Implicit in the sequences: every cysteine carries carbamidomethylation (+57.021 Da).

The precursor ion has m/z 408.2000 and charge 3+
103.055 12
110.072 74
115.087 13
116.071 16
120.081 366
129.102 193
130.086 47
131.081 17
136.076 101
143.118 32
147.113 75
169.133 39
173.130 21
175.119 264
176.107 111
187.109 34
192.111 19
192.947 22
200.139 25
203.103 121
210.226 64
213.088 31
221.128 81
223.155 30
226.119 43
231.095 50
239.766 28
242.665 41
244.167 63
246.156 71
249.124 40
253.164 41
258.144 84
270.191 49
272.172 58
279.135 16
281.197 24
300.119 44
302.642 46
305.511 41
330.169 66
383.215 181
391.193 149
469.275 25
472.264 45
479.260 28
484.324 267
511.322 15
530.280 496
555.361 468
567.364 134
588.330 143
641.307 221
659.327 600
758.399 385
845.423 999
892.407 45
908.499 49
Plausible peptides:
* FTESVEFHAR	99%
Modifications: none; Molecular formula: C55H79N15O17; Theoretical neutral mass: 1221.5778 Da; Mass error: +0.3 ppm; Source protein: Ribosomal protein (CHLRE_02g088900v5, A8I8Z4); Organism: Chlamydomonas reinhardtii
Identified fragments:
immonium H: 110.072
immonium F: 120.081
y1: 175.119
internal SV: 187.109
y3^2+: 192.111
internal TE-CO: 203.103
internal TE-H2O: 213.088
a2: 221.128
internal TE: 231.095
y2: 246.156
b2: 249.124
y5^2+: 330.169
y3: 383.215
y4: 530.280
y5-H2O: 641.307
y5: 659.327
y6: 758.399
y7: 845.423

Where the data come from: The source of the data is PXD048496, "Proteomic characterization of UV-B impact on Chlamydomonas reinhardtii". The biological material was derived from Chlamydomonas reinhardtii. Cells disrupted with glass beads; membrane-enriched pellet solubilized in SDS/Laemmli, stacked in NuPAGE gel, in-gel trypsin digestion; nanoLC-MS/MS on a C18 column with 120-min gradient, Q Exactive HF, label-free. Sample details: material: cells, membrane-enriched pellet; treatment: control (UV-B blocked); time: 16 h; medium: High Salt Medium. Proteins were digested with trypsin. Note that the instrument was Q Exactive HF.